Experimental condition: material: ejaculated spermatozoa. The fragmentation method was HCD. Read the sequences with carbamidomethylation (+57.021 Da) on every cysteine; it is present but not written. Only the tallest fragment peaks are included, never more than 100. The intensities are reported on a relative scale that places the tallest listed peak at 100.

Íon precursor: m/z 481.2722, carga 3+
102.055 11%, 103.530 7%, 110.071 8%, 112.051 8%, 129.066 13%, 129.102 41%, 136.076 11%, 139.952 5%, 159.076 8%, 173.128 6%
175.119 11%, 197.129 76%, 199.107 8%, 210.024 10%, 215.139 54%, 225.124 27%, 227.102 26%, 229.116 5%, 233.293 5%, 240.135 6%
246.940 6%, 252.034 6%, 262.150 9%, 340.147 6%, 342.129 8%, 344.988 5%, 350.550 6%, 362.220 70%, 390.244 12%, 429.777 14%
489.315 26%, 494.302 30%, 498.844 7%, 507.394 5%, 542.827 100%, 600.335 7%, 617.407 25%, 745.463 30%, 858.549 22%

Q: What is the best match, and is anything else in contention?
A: EIDPEIQKVKSR - 0.99

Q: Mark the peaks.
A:
- 102.06: a1+
- 175.12: y1+
- 199.11: int(PE-CO)
- 215.14: a2+
- 225.12: b2-H2O+
- 227.10: int(PE)
- 229.12: int(ID)
- 262.15: y2+
- 340.15: b3-H2O+
- 342.13: int(DPE)
- 362.22: y9+++
- 390.24: y3+
- 429.78: y7++
- 489.32: y4+
- 494.30: y8++
- 542.83: y9++
- 600.34: y10++
- 617.41: y5+
- 745.46: y6+
- 858.55: y7+